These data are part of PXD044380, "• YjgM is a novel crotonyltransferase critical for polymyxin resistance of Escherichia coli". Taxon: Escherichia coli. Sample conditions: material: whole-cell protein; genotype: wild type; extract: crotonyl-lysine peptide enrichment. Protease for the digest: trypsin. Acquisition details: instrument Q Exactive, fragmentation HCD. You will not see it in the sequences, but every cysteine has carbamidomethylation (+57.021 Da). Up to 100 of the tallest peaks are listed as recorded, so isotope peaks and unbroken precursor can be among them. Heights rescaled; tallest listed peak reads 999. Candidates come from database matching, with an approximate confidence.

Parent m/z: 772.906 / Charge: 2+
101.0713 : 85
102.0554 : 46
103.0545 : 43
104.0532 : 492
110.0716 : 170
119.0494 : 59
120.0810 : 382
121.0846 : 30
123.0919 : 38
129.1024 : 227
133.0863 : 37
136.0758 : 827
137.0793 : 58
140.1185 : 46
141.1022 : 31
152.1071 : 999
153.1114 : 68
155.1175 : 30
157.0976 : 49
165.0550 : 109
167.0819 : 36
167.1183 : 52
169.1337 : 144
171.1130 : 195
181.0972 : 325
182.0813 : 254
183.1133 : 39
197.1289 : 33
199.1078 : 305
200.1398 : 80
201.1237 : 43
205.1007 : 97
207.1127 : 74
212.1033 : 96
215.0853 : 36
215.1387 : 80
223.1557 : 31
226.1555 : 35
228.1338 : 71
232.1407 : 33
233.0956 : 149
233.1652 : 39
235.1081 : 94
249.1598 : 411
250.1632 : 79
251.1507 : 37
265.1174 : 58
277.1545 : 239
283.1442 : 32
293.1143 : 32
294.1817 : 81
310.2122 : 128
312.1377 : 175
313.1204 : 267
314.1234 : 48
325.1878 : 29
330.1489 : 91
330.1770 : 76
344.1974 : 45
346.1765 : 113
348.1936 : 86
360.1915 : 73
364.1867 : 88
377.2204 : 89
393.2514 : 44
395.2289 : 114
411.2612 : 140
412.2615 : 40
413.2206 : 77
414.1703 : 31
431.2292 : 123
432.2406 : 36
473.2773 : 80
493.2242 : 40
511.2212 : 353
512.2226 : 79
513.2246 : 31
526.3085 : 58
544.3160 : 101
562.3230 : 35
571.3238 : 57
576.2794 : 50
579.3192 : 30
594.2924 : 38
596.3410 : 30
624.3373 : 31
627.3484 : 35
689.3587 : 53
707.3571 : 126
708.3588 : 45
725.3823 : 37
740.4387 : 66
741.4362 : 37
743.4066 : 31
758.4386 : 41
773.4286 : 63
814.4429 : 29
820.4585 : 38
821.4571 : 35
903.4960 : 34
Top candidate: YLSFLTLK[Crotonyl]PTMY
Probability: 90%
Other candidates: n/a
Modified residues: crotonylation on K8
Theoretical neutral mass: 1543.7996 Da
Intensity explained: 44%
Backbone bonds with an ion: 8 of 11
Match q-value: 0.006
From protein: Ribosome-binding ATPase YchF (ychF, P0ABU3)
Residues: 193-204
Organism: Escherichia coli
Measured neutral mass: 1543.797 Da
Cleavage: one end was not made by the enzyme
Residues the ladder does not order: Y1-L2, F4-L5, L7-K8
Explained peaks:
imm(M): 104.0532
imm(F): 120.0810
imm(F)+i: 121.0846
imm(Y): 136.0758
imm(Y)+i: 137.0793
y1: 182.0813
a2: 249.1598
a2+i: 250.1632
b2: 277.1545
int PTM-H2O: 312.1377
y2: 313.1204
y2+i: 314.1234
int PTM: 330.1489
b3-H2O: 346.1765
int LSF: 348.1936
b3: 364.1867
int K[Crotonyl]PT-H2O: 377.2204
int TLK[Crotonyl]-H2O: 393.2514
int K[Crotonyl]PT: 395.2289
int TLK[Crotonyl]: 411.2612
int TLK[Crotonyl]+i: 412.2615
y3: 414.1703
y4: 511.2212
y4+i: 512.2226
y4+2i: 513.2246
a5: 596.3410
b5: 624.3373
b6: 725.3823
b7-H2O: 820.4585
b7-H2O+i: 821.4571